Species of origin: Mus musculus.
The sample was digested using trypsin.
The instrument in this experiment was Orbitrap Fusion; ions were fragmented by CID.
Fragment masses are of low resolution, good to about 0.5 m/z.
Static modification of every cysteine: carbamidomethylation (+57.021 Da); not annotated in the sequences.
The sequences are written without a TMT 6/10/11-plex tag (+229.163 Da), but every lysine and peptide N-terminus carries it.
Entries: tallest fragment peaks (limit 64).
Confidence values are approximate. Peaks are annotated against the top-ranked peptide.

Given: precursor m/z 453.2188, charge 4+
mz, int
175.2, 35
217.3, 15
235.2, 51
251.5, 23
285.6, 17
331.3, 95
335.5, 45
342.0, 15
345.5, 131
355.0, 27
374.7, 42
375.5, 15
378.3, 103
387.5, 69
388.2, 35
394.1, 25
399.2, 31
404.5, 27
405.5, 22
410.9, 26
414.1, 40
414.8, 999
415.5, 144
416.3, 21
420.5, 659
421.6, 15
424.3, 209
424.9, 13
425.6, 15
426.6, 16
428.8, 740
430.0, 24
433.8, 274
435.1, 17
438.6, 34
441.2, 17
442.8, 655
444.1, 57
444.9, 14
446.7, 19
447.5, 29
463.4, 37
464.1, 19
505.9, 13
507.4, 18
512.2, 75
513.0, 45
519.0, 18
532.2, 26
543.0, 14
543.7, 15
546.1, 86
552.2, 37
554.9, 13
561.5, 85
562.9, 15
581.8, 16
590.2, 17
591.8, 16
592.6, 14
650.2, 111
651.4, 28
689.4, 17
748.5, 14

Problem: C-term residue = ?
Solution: Arginine [R].

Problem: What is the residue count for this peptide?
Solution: 12 residues in total.

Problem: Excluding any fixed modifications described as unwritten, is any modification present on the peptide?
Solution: Yes, the following: phosphorylation on S4.

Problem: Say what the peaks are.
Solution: 175.2 = y1; 394.1 = y7^2; 414.8 = b4-H3PO4^2; 428.8 = precursor-H3PO4^4; 433.8 = y8-H2O^2; 442.8 = y8^2; 463.4 = b5-H3PO4^2; 532.2 = b6-H3PO4^2; 650.2 = y6; 651.4 = y6 M+1

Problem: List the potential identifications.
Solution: DKGS[Phospho]PHSEGSDR, probability 95%

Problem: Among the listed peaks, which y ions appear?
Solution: y1, y6, y7 and y8.